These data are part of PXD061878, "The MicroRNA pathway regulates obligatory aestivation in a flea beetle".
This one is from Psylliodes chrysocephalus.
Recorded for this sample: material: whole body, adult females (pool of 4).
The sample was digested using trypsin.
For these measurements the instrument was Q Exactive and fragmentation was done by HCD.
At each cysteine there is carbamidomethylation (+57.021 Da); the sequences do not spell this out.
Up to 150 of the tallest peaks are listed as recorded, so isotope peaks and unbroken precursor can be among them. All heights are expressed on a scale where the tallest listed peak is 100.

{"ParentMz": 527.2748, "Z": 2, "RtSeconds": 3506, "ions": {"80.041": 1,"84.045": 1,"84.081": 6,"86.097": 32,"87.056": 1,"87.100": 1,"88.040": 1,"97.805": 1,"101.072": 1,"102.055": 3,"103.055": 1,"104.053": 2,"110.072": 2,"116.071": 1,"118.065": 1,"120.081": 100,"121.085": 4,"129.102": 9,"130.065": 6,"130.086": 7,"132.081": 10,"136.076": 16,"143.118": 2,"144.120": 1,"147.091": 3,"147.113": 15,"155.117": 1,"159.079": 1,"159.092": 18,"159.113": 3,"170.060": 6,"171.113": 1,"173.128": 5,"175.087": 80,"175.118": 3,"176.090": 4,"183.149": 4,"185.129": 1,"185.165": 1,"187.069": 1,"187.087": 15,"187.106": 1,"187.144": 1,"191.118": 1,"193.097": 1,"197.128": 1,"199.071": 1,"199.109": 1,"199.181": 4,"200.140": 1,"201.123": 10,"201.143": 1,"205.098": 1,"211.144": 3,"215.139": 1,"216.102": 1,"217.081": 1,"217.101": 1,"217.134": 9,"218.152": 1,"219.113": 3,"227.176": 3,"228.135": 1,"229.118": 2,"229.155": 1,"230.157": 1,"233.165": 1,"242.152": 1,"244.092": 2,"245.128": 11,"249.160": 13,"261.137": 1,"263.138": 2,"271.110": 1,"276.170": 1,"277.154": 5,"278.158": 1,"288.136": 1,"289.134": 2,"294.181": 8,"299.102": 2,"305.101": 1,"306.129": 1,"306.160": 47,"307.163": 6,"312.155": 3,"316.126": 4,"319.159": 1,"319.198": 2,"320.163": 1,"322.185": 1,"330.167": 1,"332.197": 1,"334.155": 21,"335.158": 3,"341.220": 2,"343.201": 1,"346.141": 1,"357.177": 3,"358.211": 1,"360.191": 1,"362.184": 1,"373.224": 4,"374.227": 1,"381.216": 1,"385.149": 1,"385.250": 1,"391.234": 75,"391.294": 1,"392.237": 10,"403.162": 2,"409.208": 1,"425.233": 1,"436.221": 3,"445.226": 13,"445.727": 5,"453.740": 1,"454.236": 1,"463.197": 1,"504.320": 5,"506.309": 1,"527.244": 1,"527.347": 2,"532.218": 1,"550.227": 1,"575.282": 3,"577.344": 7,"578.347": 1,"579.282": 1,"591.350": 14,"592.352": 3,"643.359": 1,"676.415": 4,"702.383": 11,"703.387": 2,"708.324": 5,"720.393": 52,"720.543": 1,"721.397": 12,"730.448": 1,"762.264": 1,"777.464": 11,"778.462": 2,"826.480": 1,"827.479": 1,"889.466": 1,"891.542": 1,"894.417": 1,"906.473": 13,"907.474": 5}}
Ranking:
1. FWESLPFK, firm
Mods: none
Formula: C54H72N10O12
Monoisotopic mass: 1052.5331 Da
Mass error: +1.8 ppm
Matched intensity: 67%
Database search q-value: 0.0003
From protein: Carboxylic ester hydrolase (PSYICH_LOCUS2120, A0A9P0CIA8)
Location: 536-543
Neutral mass: 1052.535 Da
Order not fixed by the main ion series: none
Peak assignments:
84.045: imm(E-H2O)
84.081: imm(K-NH3)
86.097: imm(L/I)
87.100: imm(L/I) isotope
102.055: imm(E)
120.081: imm(F)
121.085: imm(F) isotope
129.102: y1-H2O
130.086: y1-NH3
147.113: y1
159.092: imm(W)
173.128: int. SL-CO
183.149: int. LP-CO
199.071: int. ES-H2O
201.123: int. SL
211.144: int. LP
217.081: int. ES
217.134: int. PF-CO
245.128: int. PF
276.170: y2-H2O
277.154: y2-NH3
278.158: y2-NH3 isotope
294.181: y2
306.160: a2
307.163: a2 isotope
312.155: int. ESL-H2O
330.167: int. ESL
334.155: b2
335.158: b2 isotope
358.211: int. LPF
373.224: y3-H2O
374.227: y3-H2O isotope
385.149: int. WES-H2O
391.234: y3
392.237: y3 isotope
403.162: int. WES
445.226: y7-NH3++
445.727: y7-NH3++ isotope
453.740: y7++
463.197: b3
504.320: y4
532.218: b4-H2O
550.227: b4
591.350: y5
592.352: y5 isotope
702.383: y6-H2O
703.387: y6-H2O isotope
720.393: y6
721.397: y6 isotope
906.473: y7
907.474: y7 isotope